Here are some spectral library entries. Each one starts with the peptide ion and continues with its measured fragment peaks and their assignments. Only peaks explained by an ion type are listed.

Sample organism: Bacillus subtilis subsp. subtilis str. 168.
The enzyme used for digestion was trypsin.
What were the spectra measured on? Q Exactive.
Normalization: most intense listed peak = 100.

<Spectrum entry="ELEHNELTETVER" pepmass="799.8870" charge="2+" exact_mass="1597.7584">
<peak_mz>102.06 110.07 175.12 215.14 239.11 243.13 249.10 252.11 267.11 304.16 381.15 403.23 481.24 491.22 504.28 509.24 605.27 623.28 633.32 734.37 752.32 790.89 847.46 948.45 976.49 1077.49 1090.54 1227.60 1356.63</peak_mz>
<h>9 81 49 34 4 13 11 11 20 8 5 9 7 21 17 13 7 11 9 37 5 48 35 6 39 4 100 87 32</h>
<label>"a1" "immonium H" "y1" "a2" "internal-EH-CO" "b2" "internal-EH-H2O" "internal-HN" "internal-EH" "y2" "internal-EHN" "y3" "a4" "b4-H2O" "y4" "b4" "b5-H2O" "b5" "y5" "y6" "b6" "prec-H2O^2" "y7" "b8-H2O" "y8" "b9-H2O" "y9" "y10" "y11"</label>
</Spectrum>
Est. probability: 0.99

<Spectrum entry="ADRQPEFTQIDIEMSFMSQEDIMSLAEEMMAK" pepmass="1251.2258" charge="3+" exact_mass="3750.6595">
<peak_mz>101.07 104.05 120.08 129.10 130.09 147.11 201.12 216.10 218.15 219.08 227.10 229.12 230.11 235.11 243.13 258.11 343.17 349.19 358.16 374.17 458.23 471.24 480.23 537.25 593.79 609.28 697.33 738.31 772.37 792.34 809.36 844.40 881.40 922.43 945.43 946.44 1009.47 1055.48 1073.50 1140.51 1186.58 1253.59 1301.61 1368.62 1414.70 1497.68 1498.66 1543.74 1608.69 1625.70 1674.76 1712.74 1743.80 1843.81</peak_mz>
<h>5 8 20 11 5 18 17 14 21 7 8 13 14 6 6 8 7 24 12 8 5 22 27 13 7 28 22 17 23 5 52 21 8 21 10 16 68 9 34 71 47 17 100 28 42 26 8 23 6 7 19 23 20 11</h>
<label>"immonium Q" "immonium M" "immonium F" "y1-H2O" "y1-NH3" "y1" "y2-NH3" "internal-SQ" "y2" "internal-MS" "internal-PE" "internal-ID" "internal-TQ" "internal-SF" "internal-IE" "internal-QE" "b3" "y3" "internal-DIE" "internal-PEF" "internal-TQID" "b4" "y4" "b9^2" "b10^2" "y5" "b6" "y6" "b13^2" "y7-NH3" "y7" "b7" "b15^2" "y8" "b8" "b16-NH3^2" "y9" "b9-H2O" "b9" "y10" "b10" "y11" "b11" "y12" "b12" "y13" "b26-H2O^2" "b13" "y14-NH3" "y14" "b14" "y15" "b15-H2O" "y16"</label>
</Spectrum>
Est. probability: 0.99